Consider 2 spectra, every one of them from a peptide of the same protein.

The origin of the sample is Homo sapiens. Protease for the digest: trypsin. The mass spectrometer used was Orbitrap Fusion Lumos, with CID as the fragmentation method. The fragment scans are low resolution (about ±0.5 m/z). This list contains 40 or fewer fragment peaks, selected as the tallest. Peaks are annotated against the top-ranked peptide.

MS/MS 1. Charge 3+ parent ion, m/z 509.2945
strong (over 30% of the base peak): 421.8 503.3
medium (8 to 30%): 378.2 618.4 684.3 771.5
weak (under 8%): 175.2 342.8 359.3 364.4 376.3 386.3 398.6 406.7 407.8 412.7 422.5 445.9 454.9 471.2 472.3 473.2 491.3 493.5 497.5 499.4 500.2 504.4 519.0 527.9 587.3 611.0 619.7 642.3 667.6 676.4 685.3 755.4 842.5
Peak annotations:
precursor-H2O^3+: 503.3
b5^2+: 421.8
y6: 684.3
b4^2+: 378.2
y7: 771.5
b3: 618.4
y6 M+1: 685.3
y4: 472.3
y6^2+: 342.8
b9^2+: 619.7
y8^2+: 454.9
y7^2+: 386.3
b7^2+: 527.9
b2: 471.2
b4: 755.4
y8-H2O^2+: 445.9
b10^2+: 676.4
b5: 842.5
y5: 587.3
y4 M+1: 473.2
Ranked matches:
- [+229.1629]-QIFHSPDLAIR 99%

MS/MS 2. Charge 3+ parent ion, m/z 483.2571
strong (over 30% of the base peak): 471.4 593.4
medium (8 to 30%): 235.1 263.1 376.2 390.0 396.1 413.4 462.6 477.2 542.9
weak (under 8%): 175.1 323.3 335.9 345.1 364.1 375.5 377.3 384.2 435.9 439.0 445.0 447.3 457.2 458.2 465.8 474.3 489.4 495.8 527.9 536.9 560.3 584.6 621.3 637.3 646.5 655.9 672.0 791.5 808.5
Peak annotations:
y8^2+: 593.4
y2-H2O or b8-H2O^2+: 471.4
precursor-H2O^3+: 477.2
y7^2+: 542.9
a2: 235.1
y8-H2O^3+: 390.0
y6^2+: 462.6
y1: 376.2
b2: 263.1
y5^2+: 413.4
y8^3+: 396.1
y2: 489.4
b9^2+: 536.9
b3: 364.1
y3: 560.3
y1 M+1: 377.3
Ranked matches:
- DFTC[+57.0215]VHQALK[+229.1629] 99%

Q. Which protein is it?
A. Plasma protease C1 inhibitor (SERPING1, P05155).

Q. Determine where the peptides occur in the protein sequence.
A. DFTCVHQALK (202-211), QIFHSPDLAIR (223-233).

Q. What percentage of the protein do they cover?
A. Of the 500 residues in the protein, the peptides cover 21, or 4%.